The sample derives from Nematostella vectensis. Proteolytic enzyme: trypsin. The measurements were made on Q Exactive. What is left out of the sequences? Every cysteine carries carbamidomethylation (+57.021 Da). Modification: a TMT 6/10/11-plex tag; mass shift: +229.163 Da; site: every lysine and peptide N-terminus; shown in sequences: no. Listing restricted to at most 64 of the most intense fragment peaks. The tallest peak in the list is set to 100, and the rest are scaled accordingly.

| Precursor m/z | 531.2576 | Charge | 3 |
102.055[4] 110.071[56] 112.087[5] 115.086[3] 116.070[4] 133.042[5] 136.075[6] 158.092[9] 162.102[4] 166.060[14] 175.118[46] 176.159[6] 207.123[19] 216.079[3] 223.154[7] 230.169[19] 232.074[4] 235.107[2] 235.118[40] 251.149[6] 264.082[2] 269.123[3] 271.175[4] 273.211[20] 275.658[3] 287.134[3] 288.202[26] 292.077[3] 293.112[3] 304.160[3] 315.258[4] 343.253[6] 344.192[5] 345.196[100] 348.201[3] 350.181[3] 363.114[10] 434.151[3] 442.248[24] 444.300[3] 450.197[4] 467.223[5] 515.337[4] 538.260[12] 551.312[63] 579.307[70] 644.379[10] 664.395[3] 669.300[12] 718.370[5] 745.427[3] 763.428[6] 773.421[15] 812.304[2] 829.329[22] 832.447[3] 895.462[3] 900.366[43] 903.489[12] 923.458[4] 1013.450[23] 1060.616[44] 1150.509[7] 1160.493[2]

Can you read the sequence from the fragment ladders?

Precursor record: m/z 531.2576 | charge 3+ | neutral mass 1590.751 Da.

The y ladder begins at 19.018 (water plus a proton) and is read from the C-terminus:
y1 175.118: +156.100 = R
y2 304.160: +129.042 = E
y3 467.223: +163.063 = Y
y4 538.260: +71.037 = A
y5 669.300: +131.040 = M
y6 829.329: +160.029 = C(+57.02)
y7 900.366: +71.037 = A
y8 1013.450: +113.084 = L/I
y9 1150.509: +137.059 = H
Last y -> MH+ (whole peptide): 441.25 = possibly D + P, after taking off the terminal +229.16

For the b series, read from the N-terminus and start from a proton (1.007):
b1 345.196: +344.189 = D with the terminal +229.16
b2 442.248: +97.052 = P
b3 579.307: +137.059 = H
b5 763.428: +184.121 = possibly A + L/I
b6 923.458: +160.030 = C(+57.02)

The assignment is DPHLACMAYER, and calculation gives its mass as 1590.749 Da. Telling L from I takes more than these masses.

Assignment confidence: secure, 99%
Ion assignments: 102.055 imm E, 110.071 imm H, 112.087 imm R-NH3, 133.042 imm C(cam), 136.075 imm Y, 158.092 y1-NH3, 175.118 y1, 207.123 int PH-CO, 223.154 int HL-CO, 230.169 tag ion, 232.074 int AC, 235.107 int AY, 235.118 int PH, 251.149 int HL, 264.082 int CM-CO, 287.134 y2-NH3, 292.077 int CM, 293.112 int YE, 304.160 y2, 345.196 b1, 348.201 int PHL, 363.114 int ACM, 434.151 int ACMA, 442.248 b2, 450.197 y3-NH3, 467.223 y3, 538.260 y4, 551.312 a3, 579.307 b3, 669.300 y5, 763.428 b5, 812.304 y6-NH3, 829.329 y6, 895.462 a6, 900.366 y7, 923.458 b6, 1013.450 y8, 1150.509 y9